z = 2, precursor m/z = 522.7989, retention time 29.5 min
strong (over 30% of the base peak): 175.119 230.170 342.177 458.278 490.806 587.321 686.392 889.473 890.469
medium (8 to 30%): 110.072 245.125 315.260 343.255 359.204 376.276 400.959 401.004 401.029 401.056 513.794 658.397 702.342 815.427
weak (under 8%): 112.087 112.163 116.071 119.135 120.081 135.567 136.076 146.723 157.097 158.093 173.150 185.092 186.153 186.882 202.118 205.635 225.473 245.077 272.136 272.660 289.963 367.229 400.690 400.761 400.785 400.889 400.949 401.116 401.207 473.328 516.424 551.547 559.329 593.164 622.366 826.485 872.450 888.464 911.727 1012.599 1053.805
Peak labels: 587.321 (b(3)) | 230.170 (cleaved tag) | 175.119 (y(1)) | 458.278 (b(2)) | 686.392 (b(4)) | 342.177 (y(3)-NH3) | 359.204 (y(3)) | 702.342 (y(6)) | 315.260 (a(1)) | 658.397 (a(4)) | 513.794 (precursor-H2O 2+) | 245.125 (y(2)-NH3) | 343.255 (b(1)) | 112.087 (Imm-R-NH3) | 559.329 (a(3)) | 158.093 (y(1)-NH3) | 245.077 (internal-DE) | 157.097 (internal-PS-CO) | 185.092 (internal-PS)
Best hit: [TMT6plex]-IDEVPSR
Match probability: 0.80
Next best: anything else 0.20

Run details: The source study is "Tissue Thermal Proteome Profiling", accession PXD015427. Taxonomy: Rattus norvegicus. The digesting enzyme was trypsin. Fragmentation was carried out by HCD, with Q Exactive as the instrument.